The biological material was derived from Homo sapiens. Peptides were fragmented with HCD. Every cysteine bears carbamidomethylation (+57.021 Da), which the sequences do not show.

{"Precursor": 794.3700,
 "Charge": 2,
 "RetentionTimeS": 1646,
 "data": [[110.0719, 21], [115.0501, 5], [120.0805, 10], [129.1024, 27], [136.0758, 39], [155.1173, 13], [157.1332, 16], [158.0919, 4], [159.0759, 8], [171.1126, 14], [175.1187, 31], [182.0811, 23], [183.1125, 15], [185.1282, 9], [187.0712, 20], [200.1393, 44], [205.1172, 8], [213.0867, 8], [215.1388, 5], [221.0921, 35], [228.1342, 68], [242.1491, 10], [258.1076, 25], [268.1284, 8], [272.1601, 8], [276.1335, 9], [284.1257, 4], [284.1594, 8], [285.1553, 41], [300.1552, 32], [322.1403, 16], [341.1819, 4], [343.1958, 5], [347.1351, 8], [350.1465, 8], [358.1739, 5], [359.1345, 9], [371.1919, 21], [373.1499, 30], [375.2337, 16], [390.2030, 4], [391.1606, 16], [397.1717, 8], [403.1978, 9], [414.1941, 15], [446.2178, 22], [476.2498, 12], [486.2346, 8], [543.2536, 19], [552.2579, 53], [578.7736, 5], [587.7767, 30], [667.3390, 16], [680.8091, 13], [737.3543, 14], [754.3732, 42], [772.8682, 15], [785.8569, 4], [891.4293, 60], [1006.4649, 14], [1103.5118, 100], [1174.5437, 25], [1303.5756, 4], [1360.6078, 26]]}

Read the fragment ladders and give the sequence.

The precursor appears at m/z 794.3700 with charge 2+; its neutral mass is 1586.725 Da.

y series, C-terminal end first, starting from the mass of water plus a proton (19.018):
y1 175.1187: +156.1009 = R
y3 375.2337: +200.1150 = a gap, perhaps L/I + S, or T + V
y5 667.3390: +292.1053 = a gap, perhaps E + Y
y6 754.3732: +87.0342 = S
y7 891.4293: +137.0561 = H
y8 1006.4649: +115.0356 = D
y9 1103.5118: +97.0469 = P
y10 1174.5437: +71.0319 = A
y11 1303.5756: +129.0319 = E
y12 1360.6078: +57.0322 = G
Last y ion to whole peptide (MH+): 227.12 = a gap, perhaps A + R, or L/I + N, or Q + V

b ions in order from the N-terminus, measured from a proton (1.007):
b(n) 115.0501: +114.0428 = perhaps N, or G + G
b(n) 228.1342: +113.0841 = L/I
b(n) 285.1553: +57.0211 = G
b(n) 414.1941: +129.0388 = E

From these steps alone: [114.0428 Da]LGEAPDHS[292.1053 Da][200.1150 Da]R. Each L may be isoleucine.

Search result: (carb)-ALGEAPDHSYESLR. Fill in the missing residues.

- (carb)-A: calculated 114.043, observed 114.0428
- YE: calculated 292.106, observed 292.1053
- SL: calculated 200.116, observed 200.1150
Calculated mass 1586.732 Da; observed 1586.725 Da.

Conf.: secure, 99%
Explained peaks: 110.07 -> imm(H) | 115.05 -> b1 | 136.08 -> imm(Y) | 158.09 -> y1-NH3 | 159.08 -> int GE-CO | 171.11 -> int LG | 175.12 -> y1 | 187.07 -> int GE | 200.14 -> a2 | 213.09 -> int PD | 228.13 -> b2 | 258.11 -> int GEA | 284.13 -> int APD | 285.16 -> b3 | 300.16 -> int LGE | 350.15 -> int PDH | 371.19 -> int LGEA | 375.23 -> y3 | 414.19 -> b4 | 446.22 -> y7^2 | 543.25 -> y9-H2O^2 | 552.26 -> y9^2 | 578.77 -> y10-H2O^2 | 587.78 -> y10^2 | 667.34 -> y5 | 680.81 -> y12^2 | 737.35 -> y13^2 | 754.37 -> y6 | 785.86 -> prec-NH3^2 | 891.43 -> y7 | 1006.46 -> y8 | 1103.51 -> y9 | 1174.54 -> y10 | 1303.58 -> y11 | 1360.61 -> y12